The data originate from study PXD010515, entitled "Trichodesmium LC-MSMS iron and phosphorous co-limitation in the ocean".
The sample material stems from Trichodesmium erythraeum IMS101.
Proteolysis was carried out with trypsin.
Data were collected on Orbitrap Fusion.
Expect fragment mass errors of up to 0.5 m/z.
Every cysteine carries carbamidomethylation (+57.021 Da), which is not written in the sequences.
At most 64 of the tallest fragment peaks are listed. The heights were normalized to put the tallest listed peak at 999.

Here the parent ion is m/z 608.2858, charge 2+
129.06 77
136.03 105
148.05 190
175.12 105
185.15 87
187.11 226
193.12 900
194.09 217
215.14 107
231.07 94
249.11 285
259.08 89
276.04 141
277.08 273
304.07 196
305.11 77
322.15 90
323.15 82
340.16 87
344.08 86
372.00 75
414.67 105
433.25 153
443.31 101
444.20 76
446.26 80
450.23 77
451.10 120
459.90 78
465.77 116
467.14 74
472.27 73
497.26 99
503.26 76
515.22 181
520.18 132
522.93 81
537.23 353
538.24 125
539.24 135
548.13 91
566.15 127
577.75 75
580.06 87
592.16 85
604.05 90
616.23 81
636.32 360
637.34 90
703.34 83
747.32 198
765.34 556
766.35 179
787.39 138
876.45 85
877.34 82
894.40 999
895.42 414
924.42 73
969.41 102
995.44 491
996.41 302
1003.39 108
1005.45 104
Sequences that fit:
1. LEASDYASGFR - 85%
Mods: none
Formula: C53H78N14O19
Precursor error: +0.2 ppm
Intensity explained: 22%
Bond coverage: 3 of 10
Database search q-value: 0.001
From protein: Peptidase S8 and S53, subtilisin, kexin, sedolisin (Tery_4393, Q10WJ3)
Measured neutral mass: 1214.557 Da
Residues whose order the peaks leave open: L1-Y6, A7-G9
Peak annotations: 894.40 -> b9, 895.42 -> b9 M+1, 537.23 -> y5, 538.24 -> y5 M+1, 215.14 -> a2, 136.03 -> Y immonium, 175.12 -> y1, 322.15 -> y2, 876.45 -> b9-H2O